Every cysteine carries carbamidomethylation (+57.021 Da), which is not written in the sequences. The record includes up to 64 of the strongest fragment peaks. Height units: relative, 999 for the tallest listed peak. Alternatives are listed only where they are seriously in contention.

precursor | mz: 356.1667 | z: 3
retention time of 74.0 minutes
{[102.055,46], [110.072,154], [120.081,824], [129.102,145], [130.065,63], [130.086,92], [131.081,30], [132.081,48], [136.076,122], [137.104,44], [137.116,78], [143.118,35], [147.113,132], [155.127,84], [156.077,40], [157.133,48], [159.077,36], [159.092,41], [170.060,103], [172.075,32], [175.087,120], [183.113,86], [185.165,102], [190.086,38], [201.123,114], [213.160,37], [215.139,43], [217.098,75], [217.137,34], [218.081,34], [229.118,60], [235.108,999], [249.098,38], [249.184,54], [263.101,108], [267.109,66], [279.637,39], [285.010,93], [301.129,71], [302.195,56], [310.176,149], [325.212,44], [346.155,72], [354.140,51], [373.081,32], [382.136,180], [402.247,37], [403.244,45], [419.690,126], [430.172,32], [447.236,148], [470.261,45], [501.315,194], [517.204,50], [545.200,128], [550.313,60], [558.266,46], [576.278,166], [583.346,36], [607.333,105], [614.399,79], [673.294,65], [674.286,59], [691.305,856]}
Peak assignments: y1 +K 147.11, y2 +Y 310.18, y3 +H 447.24, y4 +E 576.28, y5 +N[+0.9840] 691.31, y5++ 346.16, y6++ +F 419.69, b2 +LD 229.12, y1-H2O 129.10, y1-NH3 130.09, y4-H2O 558.27, y4-H2O++ 279.64, y5-H2O 673.29, a2 201.12, int(DF-CO) 235.11, int(EH-H2O) 249.10, int(DF) 263.10, int(EH) 267.11, int(HY) 301.13, int(N[+0.9840]EH) 382.14, int(EHY) 430.17, int(N[+0.9840]EHY) 545.20, immonium E 102.06, immonium H 110.07, immonium F 120.08, immonium Y 136.08
Suggested sequence: LDFN[+0.9840]EHYK (confidence 99%)
Mods: deamidation on N4
Calculated mass: 1065.4767 Da
Bond coverage: 6 of 7
Protein: Gamma-tubulin complex component 3 (TUBGCP3, Q96CW5)
Location: 880-887
Species: Homo sapiens
Precursor neutral mass: 1065.478 Da
Order taken from the database: L1-D2

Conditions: Organism of origin: Homo sapiens. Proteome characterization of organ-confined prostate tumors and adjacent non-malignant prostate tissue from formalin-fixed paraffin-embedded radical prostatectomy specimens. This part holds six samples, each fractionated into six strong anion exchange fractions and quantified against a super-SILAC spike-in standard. The sample: material: prostate tissue, FFPE radical prostatectomy; extract: whole cell protein extract, FASP digest; method: super-SILAC spike-in, SAX fractionation, Q Exactive. Digestion: trypsin. Note that fragmentation was by HCD.